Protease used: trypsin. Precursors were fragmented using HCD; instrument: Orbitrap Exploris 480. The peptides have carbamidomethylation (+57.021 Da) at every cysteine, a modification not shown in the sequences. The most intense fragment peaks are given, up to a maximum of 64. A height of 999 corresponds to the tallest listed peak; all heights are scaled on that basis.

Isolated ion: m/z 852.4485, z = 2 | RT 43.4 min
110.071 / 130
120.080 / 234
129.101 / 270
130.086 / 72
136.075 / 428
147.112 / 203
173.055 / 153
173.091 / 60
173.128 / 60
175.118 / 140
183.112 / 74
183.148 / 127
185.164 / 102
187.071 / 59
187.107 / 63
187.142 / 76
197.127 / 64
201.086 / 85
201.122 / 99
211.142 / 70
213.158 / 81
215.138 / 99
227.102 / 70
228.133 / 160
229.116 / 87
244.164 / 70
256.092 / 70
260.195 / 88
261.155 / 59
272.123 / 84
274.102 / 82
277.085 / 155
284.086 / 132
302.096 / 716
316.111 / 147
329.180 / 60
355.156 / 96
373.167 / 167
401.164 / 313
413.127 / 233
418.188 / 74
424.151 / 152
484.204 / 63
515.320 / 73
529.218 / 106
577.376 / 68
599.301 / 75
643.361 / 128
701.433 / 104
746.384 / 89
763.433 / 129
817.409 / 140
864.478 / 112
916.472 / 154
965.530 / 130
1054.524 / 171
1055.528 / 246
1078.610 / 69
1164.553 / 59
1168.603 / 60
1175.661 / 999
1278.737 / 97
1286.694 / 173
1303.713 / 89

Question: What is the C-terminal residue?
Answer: Lysine, written K.

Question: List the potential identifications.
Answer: N(deam)GEVQPLTTGEFAVLK
Chance of being right: 98%

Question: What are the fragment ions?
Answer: 1175.66 = y11, 302.10 = b3, 401.16 = b4, 129.10 = y1-18, 120.08 = immonium F, 147.11 = y1, 1286.69 = y12-17, 373.17 = a4, 228.13 = VQ internal, 173.06 = b2, 284.09 = b3-18, 965.53 = y9, 763.43 = y7, 643.36 = y12-18(2+), 183.15 = PL-28 internal, 864.48 = y8, 529.22 = b5, 185.16 = VL-28 internal, 215.14 = LT internal, 201.12 = EV-28 internal, 1303.71 = y12, 260.20 = y2, 229.12 = EV internal, 274.10 = a3, 213.16 = VL internal, 187.14 = LT-28 internal, 599.30 = PLTTGE internal, 130.09 = y1-17, 211.14 = PL internal, 1078.61 = y10, 197.13 = LT-18 internal, 187.07 = GE internal

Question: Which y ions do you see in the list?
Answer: y1, y2, y7, y8, y9, y10, y11 and y12.

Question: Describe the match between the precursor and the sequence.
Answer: Taking 852.4462 as the calculated m/z, the error equals +2.7 ppm.